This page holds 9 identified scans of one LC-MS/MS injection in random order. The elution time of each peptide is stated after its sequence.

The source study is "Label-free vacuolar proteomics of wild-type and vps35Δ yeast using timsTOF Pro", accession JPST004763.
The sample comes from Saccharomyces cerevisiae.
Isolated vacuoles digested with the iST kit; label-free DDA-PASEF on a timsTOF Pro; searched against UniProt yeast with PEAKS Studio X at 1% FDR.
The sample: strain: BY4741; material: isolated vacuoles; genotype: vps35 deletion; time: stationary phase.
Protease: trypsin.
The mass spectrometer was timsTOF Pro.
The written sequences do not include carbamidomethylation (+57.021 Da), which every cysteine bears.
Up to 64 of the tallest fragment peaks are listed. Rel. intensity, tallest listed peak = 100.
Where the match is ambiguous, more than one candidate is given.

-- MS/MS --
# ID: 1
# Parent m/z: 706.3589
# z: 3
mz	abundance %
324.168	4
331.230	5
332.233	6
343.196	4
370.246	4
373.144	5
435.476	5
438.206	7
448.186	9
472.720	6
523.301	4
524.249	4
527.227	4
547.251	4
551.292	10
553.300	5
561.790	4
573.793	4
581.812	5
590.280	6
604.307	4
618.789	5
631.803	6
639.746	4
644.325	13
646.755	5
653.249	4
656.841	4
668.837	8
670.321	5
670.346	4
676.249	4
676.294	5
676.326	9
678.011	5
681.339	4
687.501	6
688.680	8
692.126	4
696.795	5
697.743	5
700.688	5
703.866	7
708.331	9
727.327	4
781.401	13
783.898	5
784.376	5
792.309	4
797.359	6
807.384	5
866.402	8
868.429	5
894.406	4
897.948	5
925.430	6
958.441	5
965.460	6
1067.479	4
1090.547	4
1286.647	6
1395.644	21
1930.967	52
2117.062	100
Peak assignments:
331.230  y3 +AIK
781.401  y7
524.249  y9^2 +HE
573.793  y10^2 +V
783.898  y14^2
1930.967  y17 +HNI
644.325  y17^3
324.168  b3 +SVH
438.206  b4 +N
551.292  b5 +I
604.307  b11^2
668.837  b12^2 +E
523.301  a5
700.688  prec-NH3^3
2117.062  prec
Proposed peptide: SVHNIYGLSVHEATYDAIK
Match probability: 99%
Could also be: none
RT: 15.1 min

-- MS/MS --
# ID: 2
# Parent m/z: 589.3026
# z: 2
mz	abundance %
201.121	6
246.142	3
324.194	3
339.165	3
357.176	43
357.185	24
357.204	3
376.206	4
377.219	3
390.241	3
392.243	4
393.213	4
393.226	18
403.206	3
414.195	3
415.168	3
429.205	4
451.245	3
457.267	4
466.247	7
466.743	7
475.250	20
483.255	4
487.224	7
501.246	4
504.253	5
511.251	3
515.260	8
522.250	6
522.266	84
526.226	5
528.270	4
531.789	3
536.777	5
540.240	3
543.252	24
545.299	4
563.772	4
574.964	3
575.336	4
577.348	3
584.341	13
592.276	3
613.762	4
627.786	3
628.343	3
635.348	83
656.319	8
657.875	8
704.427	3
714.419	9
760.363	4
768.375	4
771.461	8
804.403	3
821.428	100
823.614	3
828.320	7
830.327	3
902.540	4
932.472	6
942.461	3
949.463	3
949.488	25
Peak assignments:
393.226  y3 +FAR
522.266  y4 +E
635.348  y5 +L
821.428  y6 +W
949.488  y7 +Q
475.250  y7^2
531.789  y8^2 +L
357.176  b3 +DLQ
543.252  b4 +W
504.253  y4-H2O
804.403  y6-NH3
466.247  y7-H2O^2
339.165  b3-H2O
526.226  b4-NH3
201.121  a2
515.260  a4
Proposed peptide: DLQWLEFAR
Match probability: 99%
Could also be: none
RT: 22.8 min

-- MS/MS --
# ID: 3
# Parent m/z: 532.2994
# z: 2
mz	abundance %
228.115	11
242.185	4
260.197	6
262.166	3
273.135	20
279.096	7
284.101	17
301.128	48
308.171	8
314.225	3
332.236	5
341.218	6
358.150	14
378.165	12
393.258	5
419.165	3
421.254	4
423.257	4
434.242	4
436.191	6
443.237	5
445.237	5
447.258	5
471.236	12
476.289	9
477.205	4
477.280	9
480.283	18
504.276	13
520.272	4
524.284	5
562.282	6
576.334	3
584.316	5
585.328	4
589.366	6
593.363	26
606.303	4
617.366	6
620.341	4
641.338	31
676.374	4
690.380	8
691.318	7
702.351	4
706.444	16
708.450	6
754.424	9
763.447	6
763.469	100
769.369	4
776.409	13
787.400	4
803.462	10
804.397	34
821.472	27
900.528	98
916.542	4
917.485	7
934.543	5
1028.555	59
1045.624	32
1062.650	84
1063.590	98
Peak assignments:
260.197  y2 +LK
423.257  y3 +Y
480.283  y4 +G
593.363  y5 +L
706.444  y6 +I
763.469  y7 +G
900.528  y8 +H
301.128  b2 +YH
358.150  b3 +G
471.236  b4 +I
584.316  b5 +L
641.338  b6 +G
804.397  b7 +Y
917.485  b8 +L
242.185  y2-H2O
576.334  y5-NH3
273.135  a2
443.237  a4
776.409  a7
1063.590  prec
308.171  int. HGI
341.218  int. GILG
421.254  int. HGIL
447.258  int. ILGY
Proposed peptide: YHGILGYLK
Match probability: 99%
Could also be: none
RT: 16.5 min

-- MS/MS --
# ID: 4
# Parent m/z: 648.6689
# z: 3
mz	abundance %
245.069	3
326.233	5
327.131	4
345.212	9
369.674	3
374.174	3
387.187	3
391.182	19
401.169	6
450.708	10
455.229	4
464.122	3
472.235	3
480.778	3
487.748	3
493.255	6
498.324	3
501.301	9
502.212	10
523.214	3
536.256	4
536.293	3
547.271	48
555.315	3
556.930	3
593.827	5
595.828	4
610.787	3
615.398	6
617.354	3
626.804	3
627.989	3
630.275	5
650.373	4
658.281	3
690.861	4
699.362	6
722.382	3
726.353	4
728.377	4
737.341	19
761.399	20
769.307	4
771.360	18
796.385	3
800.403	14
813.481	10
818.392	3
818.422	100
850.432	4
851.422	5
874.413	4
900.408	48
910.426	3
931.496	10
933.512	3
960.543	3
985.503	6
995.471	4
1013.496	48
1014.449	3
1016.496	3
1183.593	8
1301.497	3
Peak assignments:
391.182  y3 +EDK
547.271  y5 +GV
761.399  y7 +LT
818.422  y8 +G
931.496  y9 +L
658.281  b5
771.360  b6 +L
900.408  b7 +E
450.708  b7^2
1013.496  b8 +L
1183.593  b10 +LG
699.362  b12^2 +LT
472.235  y4-H2O
800.403  y8-H2O
995.471  b8-H2O
387.187  int. TGVE
Proposed peptide: YLEHDLELLGLTGVEDK
Match probability: 99%
Could also be: none
RT: 21.5 min

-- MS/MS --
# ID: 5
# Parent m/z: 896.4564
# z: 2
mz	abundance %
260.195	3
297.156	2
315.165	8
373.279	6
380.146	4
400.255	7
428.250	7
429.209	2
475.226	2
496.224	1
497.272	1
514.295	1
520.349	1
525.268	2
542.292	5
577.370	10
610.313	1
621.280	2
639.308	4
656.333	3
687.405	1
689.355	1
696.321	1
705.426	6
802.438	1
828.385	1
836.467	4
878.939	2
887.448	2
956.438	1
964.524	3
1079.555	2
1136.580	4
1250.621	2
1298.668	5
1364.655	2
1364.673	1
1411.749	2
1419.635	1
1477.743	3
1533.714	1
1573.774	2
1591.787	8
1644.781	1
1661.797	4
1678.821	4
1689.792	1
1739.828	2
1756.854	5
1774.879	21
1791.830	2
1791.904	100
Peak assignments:
260.195  y2 +IK
373.279  y3 +L
520.349  y4 +F
577.370  y5 +G
705.426  y6 +Q
836.467  y7 +M
964.524  y8 +Q
1079.555  y9 +D
1136.580  y10 +G
1250.621  y11 +N
1364.655  y12 +N
1477.743  y13 +I
1591.787  y14 +N
1678.821  y15 +S
315.165  b3 +LSN
428.250  b4 +I
542.292  b5 +N
656.333  b6 +N
828.385  b8 +GD
956.438  b9 +Q
1419.635  b13
1573.774  y14-H2O
1661.797  y15-NH3
297.156  b3-H2O
525.268  b5-NH3
639.308  b6-NH3
696.321  b7-NH3
400.255  a4
514.295  a5
887.448  prec-H2O^2
1791.904  prec
429.209  int. SNIN
Proposed peptide: LSNINNGDQMQGFLIK
Match probability: 99%
Could also be: none
RT: 18.7 min

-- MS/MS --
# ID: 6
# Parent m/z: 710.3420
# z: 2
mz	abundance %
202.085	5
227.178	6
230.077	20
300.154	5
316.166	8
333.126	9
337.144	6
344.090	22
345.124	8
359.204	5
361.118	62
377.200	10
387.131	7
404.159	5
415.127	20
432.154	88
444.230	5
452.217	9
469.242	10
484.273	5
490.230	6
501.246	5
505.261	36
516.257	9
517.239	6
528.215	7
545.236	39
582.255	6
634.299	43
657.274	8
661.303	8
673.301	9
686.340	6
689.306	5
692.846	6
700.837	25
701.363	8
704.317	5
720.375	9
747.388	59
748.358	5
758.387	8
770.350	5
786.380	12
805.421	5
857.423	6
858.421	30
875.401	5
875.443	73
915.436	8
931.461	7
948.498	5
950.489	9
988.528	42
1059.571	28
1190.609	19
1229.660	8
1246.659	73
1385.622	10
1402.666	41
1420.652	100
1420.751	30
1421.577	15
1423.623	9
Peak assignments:
377.200  y3 +ETK
505.261  y5 +GA
634.299  y6 +E
747.388  y7 +L
875.443  y8 +Q
988.528  y9 +I
1059.571  y10 +A
1190.609  y11 +M
230.077  b2 +DN
361.118  b3 +M
432.154  b4 +A
545.236  b5 +I
673.301  b6 +Q
786.380  b7 +L
915.436  b8 +E
857.423  y8-H2O
858.421  y8-NH3
344.090  b3-NH3
415.127  b4-NH3
528.215  b5-NH3
202.085  a2
333.126  a3
404.159  a4
758.387  a7
300.154  int. LEG
316.166  int. MAI
444.230  int. MAIQ
484.273  int. IQLE
Proposed peptide: DNMAIQLEGAETK
Match probability: 99%
Could also be: none
RT: 14.7 min

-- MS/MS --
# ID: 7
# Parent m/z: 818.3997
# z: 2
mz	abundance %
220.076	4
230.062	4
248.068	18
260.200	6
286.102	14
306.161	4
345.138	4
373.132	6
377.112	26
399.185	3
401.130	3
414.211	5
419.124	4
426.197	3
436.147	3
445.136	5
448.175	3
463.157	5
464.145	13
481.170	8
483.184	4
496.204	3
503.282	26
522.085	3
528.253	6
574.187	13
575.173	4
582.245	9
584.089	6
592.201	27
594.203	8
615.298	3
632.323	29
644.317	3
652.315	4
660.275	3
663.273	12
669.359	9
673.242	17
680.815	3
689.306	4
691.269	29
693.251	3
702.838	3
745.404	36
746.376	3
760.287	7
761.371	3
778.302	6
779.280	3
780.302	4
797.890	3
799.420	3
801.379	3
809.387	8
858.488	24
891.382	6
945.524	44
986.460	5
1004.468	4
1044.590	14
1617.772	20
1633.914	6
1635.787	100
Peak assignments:
260.200  y2 +LK
503.282  y4 +NE
632.323  y5 +E
745.404  y6 +L
858.488  y7 +L
945.524  y8 +S
1044.590  y9 +V
248.068  b2 +SC
377.112  b3 +E
464.145  b4 +S
592.201  b5 +Q
691.269  b6 +V
778.302  b7 +S
891.382  b8 +L
1004.468  b9 +L
615.298  y5-NH3
230.062  b2-H2O
574.187  b5-H2O
575.173  b5-NH3
760.287  b7-H2O
986.460  b9-H2O
220.076  a2
436.147  a4
663.273  a6
809.387  prec-H2O^2
1635.787  prec
345.138  int. ESQ
373.132  int. ENE
Proposed peptide: SCESQVSLLENELK
Match probability: 99%
Could also be: none
RT: 18.0 min

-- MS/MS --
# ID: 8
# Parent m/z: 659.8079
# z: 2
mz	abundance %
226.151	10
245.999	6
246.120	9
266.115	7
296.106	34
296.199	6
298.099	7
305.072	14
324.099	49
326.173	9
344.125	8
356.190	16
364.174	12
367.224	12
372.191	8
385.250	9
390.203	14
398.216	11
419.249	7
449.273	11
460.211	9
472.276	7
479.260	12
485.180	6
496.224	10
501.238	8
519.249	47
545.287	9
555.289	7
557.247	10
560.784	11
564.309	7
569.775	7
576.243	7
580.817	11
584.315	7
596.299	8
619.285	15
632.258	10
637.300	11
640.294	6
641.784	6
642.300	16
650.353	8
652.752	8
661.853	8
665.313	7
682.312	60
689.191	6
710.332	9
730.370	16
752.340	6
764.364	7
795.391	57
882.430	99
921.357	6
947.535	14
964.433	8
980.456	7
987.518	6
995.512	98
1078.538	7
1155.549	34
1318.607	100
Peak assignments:
390.203  y3 +SQR
519.249  y4 +E
682.312  y5 +Y
795.391  y6 +L
882.430  y7 +S
995.512  y8 +L
1155.549  y9 +C
324.099  b2 +YC
637.300  b5 +LSL
372.191  y3-H2O
501.238  y4-H2O
619.285  b5-H2O
296.106  a2
1318.607  prec
Proposed peptide: YCLSLYESQR
Match probability: 99%
Could also be: none
RT: 15.0 min

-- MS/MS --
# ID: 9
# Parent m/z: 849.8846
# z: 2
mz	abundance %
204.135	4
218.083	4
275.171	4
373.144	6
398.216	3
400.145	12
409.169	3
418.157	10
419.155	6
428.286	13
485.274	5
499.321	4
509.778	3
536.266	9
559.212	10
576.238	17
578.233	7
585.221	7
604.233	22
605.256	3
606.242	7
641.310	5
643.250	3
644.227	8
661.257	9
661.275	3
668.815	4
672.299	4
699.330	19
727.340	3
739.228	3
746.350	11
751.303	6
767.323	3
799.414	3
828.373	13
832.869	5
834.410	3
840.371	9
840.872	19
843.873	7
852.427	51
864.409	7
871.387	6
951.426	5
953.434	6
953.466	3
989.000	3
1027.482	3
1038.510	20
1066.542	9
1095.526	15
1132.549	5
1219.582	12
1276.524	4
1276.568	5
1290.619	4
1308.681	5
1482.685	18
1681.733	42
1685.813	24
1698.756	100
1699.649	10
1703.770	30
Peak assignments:
204.135  y2 +GK
275.171  y3 +A
536.266  y6 +SSS
699.330  y7 +Y
828.373  y8 +E
1038.510  y10 +PI
1095.526  y11 +G
641.310  y12^2 +W
1482.685  y14 +SN
418.157  b4
604.233  b5 +W
661.257  b6 +G
871.387  b8 +PI
400.145  b4-H2O
643.250  b6-H2O
644.227  b6-NH3
576.238  a5
840.872  prec-H2O^2
1698.756  prec
Proposed peptide: TDSNWGPIEYSSSAGK
Match probability: 99%
Could also be: none
RT: 15.1 min